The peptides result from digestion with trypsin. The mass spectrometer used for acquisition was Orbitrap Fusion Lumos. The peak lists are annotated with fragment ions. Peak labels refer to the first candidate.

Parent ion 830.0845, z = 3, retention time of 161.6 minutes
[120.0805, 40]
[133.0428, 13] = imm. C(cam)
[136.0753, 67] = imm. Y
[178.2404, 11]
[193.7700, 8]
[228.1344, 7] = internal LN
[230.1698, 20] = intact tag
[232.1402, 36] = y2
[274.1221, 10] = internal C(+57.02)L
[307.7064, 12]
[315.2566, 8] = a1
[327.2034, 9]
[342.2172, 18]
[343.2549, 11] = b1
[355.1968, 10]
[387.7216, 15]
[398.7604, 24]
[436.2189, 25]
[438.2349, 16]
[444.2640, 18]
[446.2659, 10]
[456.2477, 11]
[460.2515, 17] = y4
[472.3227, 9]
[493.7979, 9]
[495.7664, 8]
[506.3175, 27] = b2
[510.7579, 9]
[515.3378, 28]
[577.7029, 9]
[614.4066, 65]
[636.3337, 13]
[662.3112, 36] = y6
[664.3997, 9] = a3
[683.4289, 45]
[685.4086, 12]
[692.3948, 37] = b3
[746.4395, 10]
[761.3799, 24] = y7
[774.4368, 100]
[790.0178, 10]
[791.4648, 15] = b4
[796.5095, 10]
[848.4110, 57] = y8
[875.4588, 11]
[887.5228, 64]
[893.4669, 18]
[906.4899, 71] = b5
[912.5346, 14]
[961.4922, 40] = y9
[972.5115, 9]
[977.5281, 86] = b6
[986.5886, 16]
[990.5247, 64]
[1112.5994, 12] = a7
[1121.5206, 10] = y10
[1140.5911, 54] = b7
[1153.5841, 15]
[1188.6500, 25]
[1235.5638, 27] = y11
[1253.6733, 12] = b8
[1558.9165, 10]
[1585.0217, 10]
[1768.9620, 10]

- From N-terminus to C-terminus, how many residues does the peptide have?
  19 residues.

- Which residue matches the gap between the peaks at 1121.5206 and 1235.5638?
  They sit 114.0432 apart, and that matches asparagine (N) (residue mass 114.0429).

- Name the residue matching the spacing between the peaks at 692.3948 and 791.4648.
  The distance between the peaks is 99.0700, which fits the residue mass of valine (V), 99.0684.

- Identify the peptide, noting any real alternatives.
  (+229.16)-LYWVDAYLNC(+57.02)LSVSDLDGR
ID confidence: confident